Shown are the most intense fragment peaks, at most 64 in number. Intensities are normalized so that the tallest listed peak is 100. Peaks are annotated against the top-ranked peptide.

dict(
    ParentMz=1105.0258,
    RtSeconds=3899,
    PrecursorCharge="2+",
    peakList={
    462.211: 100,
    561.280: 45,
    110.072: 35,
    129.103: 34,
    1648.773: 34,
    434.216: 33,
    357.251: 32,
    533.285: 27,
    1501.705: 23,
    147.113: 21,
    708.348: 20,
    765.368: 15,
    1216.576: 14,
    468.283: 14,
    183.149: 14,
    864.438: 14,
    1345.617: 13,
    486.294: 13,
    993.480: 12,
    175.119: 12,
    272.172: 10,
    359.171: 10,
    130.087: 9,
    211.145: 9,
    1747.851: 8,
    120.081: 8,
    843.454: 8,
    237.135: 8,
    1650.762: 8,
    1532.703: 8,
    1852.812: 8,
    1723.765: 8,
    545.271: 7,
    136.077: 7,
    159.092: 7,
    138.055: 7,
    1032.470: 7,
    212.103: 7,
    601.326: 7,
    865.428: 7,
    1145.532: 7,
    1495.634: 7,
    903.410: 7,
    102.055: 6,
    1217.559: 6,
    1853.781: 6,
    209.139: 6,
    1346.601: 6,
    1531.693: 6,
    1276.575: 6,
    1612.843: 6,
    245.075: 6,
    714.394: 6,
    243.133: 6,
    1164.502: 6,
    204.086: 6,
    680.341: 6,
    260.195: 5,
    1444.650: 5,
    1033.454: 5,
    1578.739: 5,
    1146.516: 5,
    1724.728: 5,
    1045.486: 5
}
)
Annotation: y1 +K (147.113); y2 +I (260.195); y3 +P (357.251); y4 +E (486.294); y5 +D (601.326); y7 +EL (843.454); y11 (1216.576); y12 +E (1345.617); y14 +GV (1501.705); y15 +F (1648.773); y16 +V (1747.851); b4 (462.211); b5 +V (561.280); b6 +F (708.348); b7 +G (765.368); b8 +V (864.438); b9 +E (993.480); b14 (1495.634); b16 +LD (1723.765); b17 +E (1852.812); y1-18 (129.103); y1-17 (130.087); y4-18 (468.283); y16-18^2+ (865.428); a4 (434.216); a5 (533.285); int(PI-28) (183.149); int(VH-28) (209.139); int(PI) (211.145); int(VH) (237.135); int(EL) (243.133); int(DE) (245.075); imm E (102.055); imm H (110.072); imm F (120.081)
Assignment: [Gln->pyro-Glu]-QNVHVFGVEGNSDELDEPIK [confident, 99%]
Modifications: cyclisation to pyroglutamate on the N-terminus
Monoisotopic mass: 2208.0335 Da
Precursor error: +1.6 ppm
Matched intensity: 76%
Cleavages seen: 13 of 19
Protein's organism: Homo sapiens
Neutral mass: 2208.037 Da
Residues whose order the peaks leave open: Q1-H4, G10-D13

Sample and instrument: organism=Homo sapiens. Sample conditions: material: liver tissue; method: LC-MS/MS, Q Exactive HF. Proteins were proteolysed with trypsin. Ion dissociation was performed by HCD.